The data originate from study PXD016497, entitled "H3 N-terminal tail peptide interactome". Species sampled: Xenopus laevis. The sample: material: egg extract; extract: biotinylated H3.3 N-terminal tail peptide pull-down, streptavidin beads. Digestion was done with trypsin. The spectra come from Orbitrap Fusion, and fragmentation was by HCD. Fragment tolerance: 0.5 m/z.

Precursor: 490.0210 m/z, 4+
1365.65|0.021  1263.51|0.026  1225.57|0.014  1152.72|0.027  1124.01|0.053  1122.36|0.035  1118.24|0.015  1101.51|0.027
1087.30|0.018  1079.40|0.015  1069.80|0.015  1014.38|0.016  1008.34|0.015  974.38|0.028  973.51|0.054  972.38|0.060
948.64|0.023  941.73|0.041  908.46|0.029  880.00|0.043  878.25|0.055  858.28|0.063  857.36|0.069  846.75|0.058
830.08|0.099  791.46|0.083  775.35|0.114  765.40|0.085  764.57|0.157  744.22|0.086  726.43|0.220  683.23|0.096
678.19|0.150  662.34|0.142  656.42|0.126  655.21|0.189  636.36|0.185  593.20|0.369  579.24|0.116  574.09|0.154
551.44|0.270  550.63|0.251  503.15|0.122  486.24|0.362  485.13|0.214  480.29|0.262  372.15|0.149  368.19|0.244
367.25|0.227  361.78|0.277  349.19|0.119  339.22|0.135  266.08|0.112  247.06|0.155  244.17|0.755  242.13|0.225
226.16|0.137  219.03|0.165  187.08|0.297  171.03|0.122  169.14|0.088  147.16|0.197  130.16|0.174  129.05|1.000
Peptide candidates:
1. AGTHILC(+47.98)IKDMAGLLKPK: 90%
Mods: trioxidation on C7
Calculated monoisotopic mass: 1956.0536 Da
Mass error: +0.6 ppm
Intensity explained: 48%
Cleavages seen: 12 of 17
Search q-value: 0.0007
Fragment ions: 129.05 b2+ | 244.17 y2+ | 593.20 b6+ | 480.29 b5+ | 550.63 b10++ or y10++ | 367.25 b4+ | 726.43 y7+ | 485.13 y4+ | 147.16 y1+ | 655.21 y6+ | 372.15 y3+ | 226.16 y2-H2O+ | 339.22 a4+ | 349.19 b4-H2O+ | 683.23 y12++ | 744.22 b7+ | 972.38 y9+